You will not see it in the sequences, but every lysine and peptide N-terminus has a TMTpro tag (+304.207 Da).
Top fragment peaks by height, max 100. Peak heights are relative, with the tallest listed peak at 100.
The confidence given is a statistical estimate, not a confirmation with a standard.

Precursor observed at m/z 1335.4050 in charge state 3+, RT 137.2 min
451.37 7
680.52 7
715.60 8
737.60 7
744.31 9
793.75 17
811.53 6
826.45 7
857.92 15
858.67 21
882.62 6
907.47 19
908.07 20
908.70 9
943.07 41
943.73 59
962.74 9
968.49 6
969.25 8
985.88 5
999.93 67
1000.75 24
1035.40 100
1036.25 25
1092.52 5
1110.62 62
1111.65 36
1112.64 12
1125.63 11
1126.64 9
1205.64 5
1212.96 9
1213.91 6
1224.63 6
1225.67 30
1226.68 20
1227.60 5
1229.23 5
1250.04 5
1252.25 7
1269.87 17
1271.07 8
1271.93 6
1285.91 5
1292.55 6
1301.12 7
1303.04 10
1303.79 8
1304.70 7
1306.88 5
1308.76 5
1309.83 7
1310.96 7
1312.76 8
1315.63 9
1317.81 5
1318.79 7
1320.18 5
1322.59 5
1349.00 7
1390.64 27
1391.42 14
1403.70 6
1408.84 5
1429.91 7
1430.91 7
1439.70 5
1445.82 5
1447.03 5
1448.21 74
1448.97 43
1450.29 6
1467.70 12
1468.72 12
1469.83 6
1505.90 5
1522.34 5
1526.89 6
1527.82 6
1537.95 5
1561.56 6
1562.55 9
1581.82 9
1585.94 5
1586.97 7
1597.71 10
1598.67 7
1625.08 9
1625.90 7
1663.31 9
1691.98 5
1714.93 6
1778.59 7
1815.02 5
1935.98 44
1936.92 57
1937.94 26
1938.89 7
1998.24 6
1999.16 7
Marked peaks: y1 at 451.37, y3 at 680.52, y4 at 811.53, y5 at 882.62, y7 at 1110.62, y8 at 1225.67, y10 at 1467.70, y14 at 1935.98, y14²⁺ at 968.49, y23²⁺ at 1408.84, b1 at 737.60, b4 at 962.74, b8 at 1429.91, b8²⁺ at 715.60, b9²⁺ at 744.31, b10 at 1585.94, b10²⁺ at 793.75, b11 at 1714.93, b11²⁺ at 857.92, b12²⁺ at 907.47, b13²⁺ at 943.07, b14 at 1998.24, b14²⁺ at 999.93, b15²⁺ at 1035.40, b18²⁺ at 1212.96, b21²⁺ at 1390.64, b22²⁺ at 1448.21, b25²⁺ at 1597.71, b26²⁺ at 1663.31, y7-H2O at 1092.52, y12-H2O at 1691.98, y7 M+1 at 1111.65, y8 M+1 at 1226.68, b8 M+1 at 1430.91, y14 M+1 at 1936.92, b14 M+1 at 1999.16
Rank 1: KGPAPELQGVEVALAPEELELDPMAMTQK (99%)
Cleavages seen: 19 of 28
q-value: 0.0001
From protein: Splicing factor 3B subunit 2 (SF3B2, Q13435)
Residues: 815-843
Order not shown by the fragments: G2-A4, P5-E6, L7-Q8, P16-E18, E20-L21, P23-M24, T27-Q28

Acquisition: Organism: Homo sapiens. Recorded for this sample: strain: HEK293T; material: cultured cells; extract: AHA-labelled newly synthesized proteins, streptavidin enrichment. Protein cleavage by trypsin. The fragmentation method was CID, and the measurements were made on Orbitrap Fusion Lumos. MS2 resolution: low (0.5 m/z tolerance).